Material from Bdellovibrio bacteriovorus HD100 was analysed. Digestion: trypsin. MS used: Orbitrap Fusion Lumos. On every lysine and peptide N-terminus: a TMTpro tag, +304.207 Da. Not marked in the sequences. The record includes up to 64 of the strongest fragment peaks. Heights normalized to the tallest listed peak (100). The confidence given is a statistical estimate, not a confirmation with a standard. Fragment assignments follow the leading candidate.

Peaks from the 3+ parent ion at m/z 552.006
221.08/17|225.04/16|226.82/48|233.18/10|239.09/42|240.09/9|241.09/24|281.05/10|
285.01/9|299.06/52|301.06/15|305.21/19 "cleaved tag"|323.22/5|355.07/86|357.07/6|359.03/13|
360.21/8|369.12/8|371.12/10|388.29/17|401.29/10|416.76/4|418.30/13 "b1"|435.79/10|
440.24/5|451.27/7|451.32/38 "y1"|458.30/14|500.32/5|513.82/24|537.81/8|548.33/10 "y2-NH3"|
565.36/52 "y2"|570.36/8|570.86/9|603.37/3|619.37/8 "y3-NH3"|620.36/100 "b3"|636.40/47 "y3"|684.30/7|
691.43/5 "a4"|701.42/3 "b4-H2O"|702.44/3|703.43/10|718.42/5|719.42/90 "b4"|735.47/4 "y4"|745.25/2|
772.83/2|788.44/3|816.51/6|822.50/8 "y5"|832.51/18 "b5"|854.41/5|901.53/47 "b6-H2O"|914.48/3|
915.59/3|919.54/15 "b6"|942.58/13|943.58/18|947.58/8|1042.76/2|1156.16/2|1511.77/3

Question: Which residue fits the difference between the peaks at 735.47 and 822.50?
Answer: With a residue mass of 87.03, serine (S) matches the gap of 87.03.

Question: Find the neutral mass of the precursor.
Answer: 1652.996 Da = 3 × (m/z − 1.00728).

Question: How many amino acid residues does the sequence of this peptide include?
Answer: 10 amino acid residues.

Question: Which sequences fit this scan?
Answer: LSDVLSVANK (0.99)

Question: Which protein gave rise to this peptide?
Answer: D-alanyl-D-alanine carboxypeptidase (Bd0816, Q6MPN2), residues 316 to 325.

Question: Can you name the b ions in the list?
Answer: b1, b3, b4, b5 and b6.

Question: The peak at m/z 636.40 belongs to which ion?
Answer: m/z 636.40: y3, the last 3 residues (ANK), charge 1+.

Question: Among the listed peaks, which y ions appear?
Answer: y1, y2, y3, y4 and y5.